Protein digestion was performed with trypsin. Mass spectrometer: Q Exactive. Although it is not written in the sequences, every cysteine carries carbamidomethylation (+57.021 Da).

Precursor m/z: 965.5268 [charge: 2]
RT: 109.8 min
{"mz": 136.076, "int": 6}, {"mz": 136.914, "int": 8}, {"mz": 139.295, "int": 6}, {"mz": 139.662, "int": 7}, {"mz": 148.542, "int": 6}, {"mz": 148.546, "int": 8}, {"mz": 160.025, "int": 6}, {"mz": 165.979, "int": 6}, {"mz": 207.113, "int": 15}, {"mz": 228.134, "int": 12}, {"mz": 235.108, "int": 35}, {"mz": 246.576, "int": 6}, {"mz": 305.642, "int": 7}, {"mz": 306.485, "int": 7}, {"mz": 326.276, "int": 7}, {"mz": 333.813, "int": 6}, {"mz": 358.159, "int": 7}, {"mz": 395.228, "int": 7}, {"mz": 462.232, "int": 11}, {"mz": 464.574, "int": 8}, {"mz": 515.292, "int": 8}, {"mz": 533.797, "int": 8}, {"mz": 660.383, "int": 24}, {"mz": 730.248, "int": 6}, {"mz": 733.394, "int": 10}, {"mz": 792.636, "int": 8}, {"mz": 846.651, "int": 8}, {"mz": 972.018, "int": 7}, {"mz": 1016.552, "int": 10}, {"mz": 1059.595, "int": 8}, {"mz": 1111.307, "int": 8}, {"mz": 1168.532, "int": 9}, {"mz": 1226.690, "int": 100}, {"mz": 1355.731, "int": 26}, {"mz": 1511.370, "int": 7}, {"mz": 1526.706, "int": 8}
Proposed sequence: SFINLEPILQDFPLQR
Posterior probability: 90%
Elemental formula: C90H140N22O25; Intensity explained: 53%; Neutral mass: 1929.039 Da; Order taken from the database: S1-F2, I3-N4, P7-I8, L9-D11, F12-R16
Labelled peaks: 207.113 a2; 228.134 int IN; 235.108 b2; 462.232 b4; 660.383 y5; 1016.552 y8; 1226.690 y10; 1355.731 y11